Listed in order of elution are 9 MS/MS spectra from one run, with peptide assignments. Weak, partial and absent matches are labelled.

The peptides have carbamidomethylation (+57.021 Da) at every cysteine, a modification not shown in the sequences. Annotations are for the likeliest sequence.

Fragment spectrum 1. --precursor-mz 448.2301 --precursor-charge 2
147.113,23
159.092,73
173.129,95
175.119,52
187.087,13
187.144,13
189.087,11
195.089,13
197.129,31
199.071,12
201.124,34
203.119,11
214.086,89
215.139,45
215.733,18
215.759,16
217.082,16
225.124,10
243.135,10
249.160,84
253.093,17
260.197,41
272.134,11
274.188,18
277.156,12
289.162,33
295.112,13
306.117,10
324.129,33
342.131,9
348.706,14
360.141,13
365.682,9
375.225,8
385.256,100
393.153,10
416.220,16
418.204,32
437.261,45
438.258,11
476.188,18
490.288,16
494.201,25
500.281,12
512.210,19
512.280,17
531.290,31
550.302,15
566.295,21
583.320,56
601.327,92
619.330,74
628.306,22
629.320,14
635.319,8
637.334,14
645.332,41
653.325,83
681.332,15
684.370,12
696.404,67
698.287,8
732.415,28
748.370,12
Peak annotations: 175.119 y1 | 274.188 y2 | 566.295 y4 | 653.325 y5 | 243.135 b2 | 635.319 y5-18 | 225.124 b2-18 | 215.139 a2
Leading candidate: ELSEYVR [0.50]; other [0.50]
Probably co-isolated: HGESTWNLENR (3+), giving 195.089 b2 | 289.162 y2 | 324.129 b3 | 418.204 y3 | 512.210 b5 | 531.290 y4 | 645.332 y5 | 698.287 b6

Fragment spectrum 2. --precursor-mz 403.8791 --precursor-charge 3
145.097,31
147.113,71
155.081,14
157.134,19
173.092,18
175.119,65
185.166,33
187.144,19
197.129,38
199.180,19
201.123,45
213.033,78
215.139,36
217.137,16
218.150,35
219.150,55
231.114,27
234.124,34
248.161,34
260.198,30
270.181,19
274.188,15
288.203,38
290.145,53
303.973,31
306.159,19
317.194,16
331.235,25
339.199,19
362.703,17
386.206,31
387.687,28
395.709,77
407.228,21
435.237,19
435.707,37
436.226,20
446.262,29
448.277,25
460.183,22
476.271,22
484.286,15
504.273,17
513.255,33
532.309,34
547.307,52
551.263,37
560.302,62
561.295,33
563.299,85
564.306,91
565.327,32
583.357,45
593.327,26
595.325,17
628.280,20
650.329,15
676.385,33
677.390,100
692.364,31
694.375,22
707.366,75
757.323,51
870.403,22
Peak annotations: no ion series assigned
Leading candidate: no peptide assigned

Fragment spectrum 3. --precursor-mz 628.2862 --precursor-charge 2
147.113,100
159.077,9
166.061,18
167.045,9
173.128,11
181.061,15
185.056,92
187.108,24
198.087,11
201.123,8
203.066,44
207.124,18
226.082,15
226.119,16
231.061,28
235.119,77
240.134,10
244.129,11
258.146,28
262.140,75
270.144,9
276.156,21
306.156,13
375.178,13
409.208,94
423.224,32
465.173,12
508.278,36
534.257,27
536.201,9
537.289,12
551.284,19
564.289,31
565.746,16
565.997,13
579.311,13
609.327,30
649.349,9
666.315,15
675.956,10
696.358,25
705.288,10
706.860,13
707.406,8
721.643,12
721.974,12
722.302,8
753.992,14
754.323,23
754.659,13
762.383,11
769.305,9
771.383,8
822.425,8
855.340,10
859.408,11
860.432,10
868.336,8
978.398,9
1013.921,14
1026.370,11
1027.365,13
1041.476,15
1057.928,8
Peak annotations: 147.113 y1 | 276.156 y2 | 1041.476 y9 | 258.146 y2-18 | 187.108 a2
Leading candidate: DVDYSDALTEK [0.35]; other [0.65]

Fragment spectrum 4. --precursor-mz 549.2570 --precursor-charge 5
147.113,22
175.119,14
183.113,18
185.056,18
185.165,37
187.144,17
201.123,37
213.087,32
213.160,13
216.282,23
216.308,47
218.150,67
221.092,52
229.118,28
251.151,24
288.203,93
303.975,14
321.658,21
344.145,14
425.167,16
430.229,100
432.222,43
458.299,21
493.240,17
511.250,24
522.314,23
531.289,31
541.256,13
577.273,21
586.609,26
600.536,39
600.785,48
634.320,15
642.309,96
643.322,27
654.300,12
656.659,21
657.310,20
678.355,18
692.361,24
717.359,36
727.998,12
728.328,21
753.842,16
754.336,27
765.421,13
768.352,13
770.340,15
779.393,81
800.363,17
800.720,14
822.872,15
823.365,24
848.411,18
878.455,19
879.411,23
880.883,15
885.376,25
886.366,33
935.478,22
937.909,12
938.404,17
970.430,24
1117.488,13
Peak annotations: no ion series assigned
Leading candidate: no peptide assigned

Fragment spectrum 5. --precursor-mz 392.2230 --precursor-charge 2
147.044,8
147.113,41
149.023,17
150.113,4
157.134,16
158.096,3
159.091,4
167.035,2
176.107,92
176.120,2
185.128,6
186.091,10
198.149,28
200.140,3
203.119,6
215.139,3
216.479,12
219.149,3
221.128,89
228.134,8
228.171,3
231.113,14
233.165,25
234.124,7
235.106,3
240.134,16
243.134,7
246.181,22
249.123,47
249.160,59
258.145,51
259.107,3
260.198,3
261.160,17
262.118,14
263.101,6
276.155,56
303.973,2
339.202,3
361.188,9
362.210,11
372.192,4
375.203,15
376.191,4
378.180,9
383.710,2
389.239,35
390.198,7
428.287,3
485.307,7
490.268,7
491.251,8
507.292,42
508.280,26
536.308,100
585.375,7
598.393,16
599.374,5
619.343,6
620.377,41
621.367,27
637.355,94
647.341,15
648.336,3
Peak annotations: no ion series assigned
Leading candidate: no reliable match

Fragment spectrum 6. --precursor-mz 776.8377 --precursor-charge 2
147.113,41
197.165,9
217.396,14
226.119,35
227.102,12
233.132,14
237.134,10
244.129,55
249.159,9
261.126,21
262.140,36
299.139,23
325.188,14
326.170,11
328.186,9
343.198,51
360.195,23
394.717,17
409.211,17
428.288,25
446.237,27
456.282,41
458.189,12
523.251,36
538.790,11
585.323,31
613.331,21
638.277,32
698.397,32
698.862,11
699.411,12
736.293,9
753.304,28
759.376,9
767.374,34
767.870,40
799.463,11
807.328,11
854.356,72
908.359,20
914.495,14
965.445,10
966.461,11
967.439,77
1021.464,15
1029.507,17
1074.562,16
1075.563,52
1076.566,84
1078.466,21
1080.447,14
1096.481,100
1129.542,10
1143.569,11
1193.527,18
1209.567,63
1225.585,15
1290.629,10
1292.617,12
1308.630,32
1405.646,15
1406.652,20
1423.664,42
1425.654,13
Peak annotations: 736.293 y6 | 807.328 y7 | 1021.464 y9 | 244.129 a3
Leading candidate: EAAEMLTADMDAER [0.45]; other [0.55]

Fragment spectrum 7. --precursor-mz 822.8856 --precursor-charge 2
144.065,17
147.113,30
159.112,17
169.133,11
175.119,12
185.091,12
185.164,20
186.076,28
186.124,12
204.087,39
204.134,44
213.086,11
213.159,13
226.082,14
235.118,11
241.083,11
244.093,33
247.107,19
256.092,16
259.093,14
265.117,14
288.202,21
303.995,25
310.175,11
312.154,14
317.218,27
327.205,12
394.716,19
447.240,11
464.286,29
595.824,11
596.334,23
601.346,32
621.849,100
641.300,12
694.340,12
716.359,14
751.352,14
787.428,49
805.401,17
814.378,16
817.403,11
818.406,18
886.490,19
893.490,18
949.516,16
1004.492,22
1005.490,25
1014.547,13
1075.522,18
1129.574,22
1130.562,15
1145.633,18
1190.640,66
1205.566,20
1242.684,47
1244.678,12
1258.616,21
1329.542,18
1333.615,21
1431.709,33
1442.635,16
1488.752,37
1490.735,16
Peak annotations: no ion series assigned
Leading candidate: no confident match

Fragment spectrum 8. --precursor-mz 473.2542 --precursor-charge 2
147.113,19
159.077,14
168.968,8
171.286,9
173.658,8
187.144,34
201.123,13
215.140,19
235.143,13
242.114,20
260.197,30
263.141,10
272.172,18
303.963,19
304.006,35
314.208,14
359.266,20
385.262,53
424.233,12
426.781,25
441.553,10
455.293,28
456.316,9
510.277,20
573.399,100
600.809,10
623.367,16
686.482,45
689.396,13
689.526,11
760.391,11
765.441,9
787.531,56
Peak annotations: no ion series assigned
Leading candidate: no reliable match

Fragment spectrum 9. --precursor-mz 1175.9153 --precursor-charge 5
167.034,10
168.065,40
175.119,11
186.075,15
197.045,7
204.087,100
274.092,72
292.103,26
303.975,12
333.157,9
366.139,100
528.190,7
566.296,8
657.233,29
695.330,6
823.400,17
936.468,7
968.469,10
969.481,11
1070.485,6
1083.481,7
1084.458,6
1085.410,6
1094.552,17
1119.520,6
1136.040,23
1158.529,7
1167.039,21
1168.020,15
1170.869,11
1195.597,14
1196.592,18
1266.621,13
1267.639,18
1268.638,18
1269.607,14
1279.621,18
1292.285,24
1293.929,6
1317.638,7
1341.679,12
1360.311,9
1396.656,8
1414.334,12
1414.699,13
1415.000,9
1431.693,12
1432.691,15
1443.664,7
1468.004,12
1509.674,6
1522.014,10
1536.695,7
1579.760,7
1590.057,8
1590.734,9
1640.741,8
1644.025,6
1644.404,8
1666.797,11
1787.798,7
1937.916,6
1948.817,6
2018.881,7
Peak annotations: no ion series assigned
Leading candidate: unknown

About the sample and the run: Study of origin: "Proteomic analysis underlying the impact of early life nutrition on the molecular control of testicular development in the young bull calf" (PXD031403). Biological source: Bos taurus. Experimental condition: material: testes parenchyma. Proteolysis was carried out with trypsin. MS instrument: Q Exactive | fragmentation: HCD.